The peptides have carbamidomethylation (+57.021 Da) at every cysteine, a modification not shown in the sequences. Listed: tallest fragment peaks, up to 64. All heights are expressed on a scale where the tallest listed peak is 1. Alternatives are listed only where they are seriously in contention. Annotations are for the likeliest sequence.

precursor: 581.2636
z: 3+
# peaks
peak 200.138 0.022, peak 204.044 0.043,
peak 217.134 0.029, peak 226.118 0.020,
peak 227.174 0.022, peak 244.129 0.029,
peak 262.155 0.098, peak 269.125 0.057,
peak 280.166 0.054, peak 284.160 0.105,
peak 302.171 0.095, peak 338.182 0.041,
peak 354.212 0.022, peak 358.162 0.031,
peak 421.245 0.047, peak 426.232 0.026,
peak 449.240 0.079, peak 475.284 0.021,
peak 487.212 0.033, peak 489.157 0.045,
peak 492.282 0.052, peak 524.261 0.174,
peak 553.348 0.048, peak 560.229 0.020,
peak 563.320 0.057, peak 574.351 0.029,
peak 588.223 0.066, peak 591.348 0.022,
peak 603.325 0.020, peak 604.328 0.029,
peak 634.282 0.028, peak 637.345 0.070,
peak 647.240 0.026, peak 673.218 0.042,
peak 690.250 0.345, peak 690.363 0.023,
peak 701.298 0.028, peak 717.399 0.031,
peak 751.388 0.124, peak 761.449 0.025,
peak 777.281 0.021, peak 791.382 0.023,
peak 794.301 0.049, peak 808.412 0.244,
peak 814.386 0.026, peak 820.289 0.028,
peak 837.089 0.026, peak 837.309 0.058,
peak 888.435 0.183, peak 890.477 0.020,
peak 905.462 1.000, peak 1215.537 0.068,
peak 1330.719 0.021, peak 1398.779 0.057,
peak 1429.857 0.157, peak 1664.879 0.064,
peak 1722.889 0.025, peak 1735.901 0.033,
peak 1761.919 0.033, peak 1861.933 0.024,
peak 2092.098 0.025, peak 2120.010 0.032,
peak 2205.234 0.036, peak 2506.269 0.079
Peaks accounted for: 905.462 y7, 690.250 b5, 808.412 y6, 888.435 y7-NH3, 524.261 y3, 751.388 y5, 637.345 y4, 269.125 PGN internal, 204.044 b1, 673.218 b5-NH3, 338.182 y2, 487.212 DKNE internal, 244.129 DK internal, 820.289 b6-NH3, 791.382 y6-NH3
Leading candidate: (+43.01)-CDKNEFPGNLWYR (0.90)
Modifications: carbamylation on the N-terminus; Matched intensity: 54%; Backbone bonds with an ion: 8 of 12; Neutral mass: 1740.769 Da; Stretches of unproven order: D2-E5, Y12-R13

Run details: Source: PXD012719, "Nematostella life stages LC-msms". The sample is from Nematostella vectensis. Digestion: trypsin. Instrument for these spectra: Q Exactive. Fragment m/z values are singly charged equivalents where a charge could be assigned, and as recorded otherwise.